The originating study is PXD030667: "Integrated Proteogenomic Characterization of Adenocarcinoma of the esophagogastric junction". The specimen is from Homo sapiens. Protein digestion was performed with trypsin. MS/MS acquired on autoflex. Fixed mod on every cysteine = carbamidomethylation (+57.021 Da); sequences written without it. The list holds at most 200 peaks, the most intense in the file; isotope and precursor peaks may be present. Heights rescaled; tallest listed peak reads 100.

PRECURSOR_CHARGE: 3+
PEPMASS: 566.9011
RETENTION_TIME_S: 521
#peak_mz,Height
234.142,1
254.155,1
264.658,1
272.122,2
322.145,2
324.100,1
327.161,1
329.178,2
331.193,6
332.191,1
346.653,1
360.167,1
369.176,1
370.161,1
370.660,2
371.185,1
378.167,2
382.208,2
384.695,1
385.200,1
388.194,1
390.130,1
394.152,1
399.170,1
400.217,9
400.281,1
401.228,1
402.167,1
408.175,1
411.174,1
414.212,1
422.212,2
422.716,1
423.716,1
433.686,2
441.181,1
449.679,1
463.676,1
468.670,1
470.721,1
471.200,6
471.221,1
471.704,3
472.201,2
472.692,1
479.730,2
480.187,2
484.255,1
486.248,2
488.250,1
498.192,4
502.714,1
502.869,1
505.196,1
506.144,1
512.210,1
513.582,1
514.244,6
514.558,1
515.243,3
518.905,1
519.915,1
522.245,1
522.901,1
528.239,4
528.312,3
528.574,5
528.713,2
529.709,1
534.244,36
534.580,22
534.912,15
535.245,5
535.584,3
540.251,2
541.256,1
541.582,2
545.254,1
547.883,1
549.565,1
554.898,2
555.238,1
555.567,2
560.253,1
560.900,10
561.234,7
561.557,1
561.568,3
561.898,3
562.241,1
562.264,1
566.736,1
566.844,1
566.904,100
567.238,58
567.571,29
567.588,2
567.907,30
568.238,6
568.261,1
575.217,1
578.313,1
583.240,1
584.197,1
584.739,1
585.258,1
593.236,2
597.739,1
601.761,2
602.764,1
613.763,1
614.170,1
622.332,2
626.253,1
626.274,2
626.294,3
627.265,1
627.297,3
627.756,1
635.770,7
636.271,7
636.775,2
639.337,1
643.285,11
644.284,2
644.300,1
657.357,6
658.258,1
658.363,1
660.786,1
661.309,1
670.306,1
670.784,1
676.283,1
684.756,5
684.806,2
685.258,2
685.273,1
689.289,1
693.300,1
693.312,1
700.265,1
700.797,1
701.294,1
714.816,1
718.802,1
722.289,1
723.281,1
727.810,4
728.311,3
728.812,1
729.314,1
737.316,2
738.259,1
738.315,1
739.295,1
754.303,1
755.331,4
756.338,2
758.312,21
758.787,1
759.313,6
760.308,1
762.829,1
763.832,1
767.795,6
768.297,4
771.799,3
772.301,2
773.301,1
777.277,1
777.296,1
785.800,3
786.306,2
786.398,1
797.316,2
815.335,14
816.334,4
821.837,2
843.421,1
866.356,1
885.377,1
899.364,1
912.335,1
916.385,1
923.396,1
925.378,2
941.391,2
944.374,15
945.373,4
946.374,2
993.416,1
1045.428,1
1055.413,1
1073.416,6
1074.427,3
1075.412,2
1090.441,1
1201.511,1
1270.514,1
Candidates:
1. RPMEEDGEEKS(ph)PSK, 0.99
PTMs: phosphorylation on S11; Elemental formula: C65H108N19O30PS; Calculated mass: 1697.6968 Da; Error: -9.0 ppm; Bond coverage: 12 of 13; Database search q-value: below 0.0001; From protein: Interleukin enhancer-binding factor 3 (ILF3, Q12906); Position in protein: 372-385; Stretches of unproven order: S13-K14
Matched peaks:
y2 +SK	234.14
y3 +P	331.19
y4 +S(ph)	498.19
y5 +K	626.29
y6 +E	755.33
y6²⁺	378.17
y8 +GE	941.39
y8²⁺	471.20
y9²⁺ +D	528.71
y10²⁺ +E	593.24
y12²⁺ +ME	723.28
y13²⁺ +P	771.80
b3 +RPM	385.20
b4 +E	514.24
b5 +E	643.29
b5²⁺	322.15
b6 +D	758.31
b7 +G	815.34
b7²⁺	408.18
b8 +E	944.37
b8²⁺	472.69
b9 +E	1073.42
b10 +K	1201.51
b11²⁺ +S(ph)	684.76
y4-H3PO4	400.22
y4-H2O	480.19
y5-H3PO4	528.31
y5-H3PO4²⁺	264.66
y6-H3PO4	657.36
y6-H2O	737.32
y6-H3PO4²⁺	329.18
y7-H3PO4	786.40
y7-H2O	866.36
y7-H2O²⁺	433.69
y8-H3PO4	843.42
y8-H2O	923.40
y8-H3PO4²⁺	422.21
y9-H3PO4²⁺	479.73
b5-NH3	626.25
b6-H2O²⁺	370.66
b7-H2O	797.32
b7-H2O²⁺	399.17
b8-H2O²⁺	463.68
b9-H2O	1055.41
b11-H3PO4	1270.51
b11-H3PO4²⁺	635.77
b13-H3PO4²⁺	727.81
b13-H2O²⁺	767.80
a4	486.25
a8	916.39
prec-H3PO4³⁺	534.24
prec-H2O³⁺	560.90
prec³⁺	566.90
int. MEE	390.13
y8-H3PO4²⁺ M+1	422.72
y8²⁺ M+1	471.70
y8²⁺ M+2	472.20
b4 M+1	515.24
prec-H3PO4³⁺ M+1	534.58
prec-H3PO4³⁺ M+2	534.91
prec-H3PO4³⁺ M+3	535.25
prec-H2O³⁺ M+1	561.23
prec-H2O³⁺ M+2	561.57
prec-H2O³⁺ M+3	561.90
prec³⁺ M+1	567.24
prec³⁺ M+2	567.57
prec³⁺ M+3	567.91
b11-H3PO4²⁺ M+1	636.27
b11-H3PO4²⁺ M+2	636.78
b5 M+1	644.28
y6-H3PO4 M+1	658.36
b11²⁺ M+1	685.26
b13-H3PO4²⁺ M+1	728.31
b13-H3PO4²⁺ M+2	728.81
b13-H3PO4²⁺ M+3	729.31
y6-H2O M+1	738.32
y6 M+1	756.34
b6 M+1	759.31
b13-H2O²⁺ M+1	768.30
y13²⁺ M+1	772.30
b7 M+1	816.33
b8 M+1	945.37
b8 M+2	946.37
b9 M+1	1074.43